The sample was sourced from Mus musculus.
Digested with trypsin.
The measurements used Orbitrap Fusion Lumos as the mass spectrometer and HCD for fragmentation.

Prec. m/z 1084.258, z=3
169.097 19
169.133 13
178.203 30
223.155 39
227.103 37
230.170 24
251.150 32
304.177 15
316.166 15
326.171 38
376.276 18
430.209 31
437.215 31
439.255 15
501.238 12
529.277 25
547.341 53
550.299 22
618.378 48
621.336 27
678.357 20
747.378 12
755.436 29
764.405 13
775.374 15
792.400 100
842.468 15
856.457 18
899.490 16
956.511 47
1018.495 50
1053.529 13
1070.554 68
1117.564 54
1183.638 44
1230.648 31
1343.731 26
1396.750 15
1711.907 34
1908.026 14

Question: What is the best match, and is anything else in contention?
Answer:
#1 HIADLAGNPEVILPVPAFNVINGGSHAGNK[TMT6plex] (confident, 99%)

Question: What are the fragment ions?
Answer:
  169.10 int PA
  223.16 a2
  227.10 int PE
  230.17 whole tag
  251.15 b2
  304.18 b3-H2O
  316.17 int PAF
  326.17 int PEV
  376.28 y1
  430.21 int PAFN
  437.22 b4
  439.26 int PEVI
  501.24 b10-NH3++
  529.28 int PAFNV
  547.34 y3
  550.30 b5
  618.38 y4
  621.34 b6
  678.36 b7
  755.44 y5
  764.41 a8
  775.37 b8-NH3
  792.40 b8
  842.47 y6
  856.46 y15++
  899.49 y7
  956.51 y8
  1018.50 b10
  1053.53 y9-NH3
  1070.55 y9
  1117.56 b11
  1183.64 y10
  1230.65 b12
  1343.73 b13
  1396.75 y12
  1711.91 y15
  1908.03 y17

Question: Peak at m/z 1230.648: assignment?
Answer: It is b12 at m/z 1230.648: the first 12 residues (HIADLAGNPEVI), charge 1+.